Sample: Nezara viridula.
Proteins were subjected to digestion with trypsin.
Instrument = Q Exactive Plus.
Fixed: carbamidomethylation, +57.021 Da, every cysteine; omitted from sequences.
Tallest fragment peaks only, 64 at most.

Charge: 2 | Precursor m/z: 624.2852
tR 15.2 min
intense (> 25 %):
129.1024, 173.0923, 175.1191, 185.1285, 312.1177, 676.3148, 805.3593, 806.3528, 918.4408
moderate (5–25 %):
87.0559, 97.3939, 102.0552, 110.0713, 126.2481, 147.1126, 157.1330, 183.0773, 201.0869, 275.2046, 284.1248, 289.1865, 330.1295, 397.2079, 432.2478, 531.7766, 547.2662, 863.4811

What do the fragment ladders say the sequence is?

The precursor ion at m/z 624.2852 carries charge 2+, so its neutral mass is 1246.556 Da.

Take water plus a proton (19.018) as the start and read the y series from the C-terminus:
y1 147.1126: +128.0948 = K
y3 289.1865: +142.0739 = possibly A + A
y5 547.2662: +258.0797 = possibly E + E
y6 676.3148: +129.0486 = E
y7 805.3593: +129.0445 = E
y8 918.4408: +113.0815 = L/I
The whole peptide (MH+) lies 329.12 above the last y ion, matching residues not identified by this step

b series read N-terminus first; origin at a proton (1.007):
b2 201.0869: +200.0796 = possibly A + E
b3 330.1295: +129.0426 = E

From these steps alone: [gap 200.0796]ELEE[gap 258.0797][gap 142.0739]K. Mass does not tell L from I, so L stands for either.

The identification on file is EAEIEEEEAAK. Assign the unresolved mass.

200.0796 = EA (calculated 200.080)
258.0797 = EE (calculated 258.085)
142.0739 = AA (calculated 142.074)
The peptide's calculated mass is 1246.556 Da.

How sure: 99%
Peak annotations:
mz,ion
147.1126,y1
289.1865,y3
547.2662,y5
676.3148,y6
805.3593,y7
918.4408,y8
201.0869,b2
330.1295,b3
129.1024,y1-H2O
183.0773,b2-H2O
312.1177,b3-H2O
102.0552,a1
173.0923,a2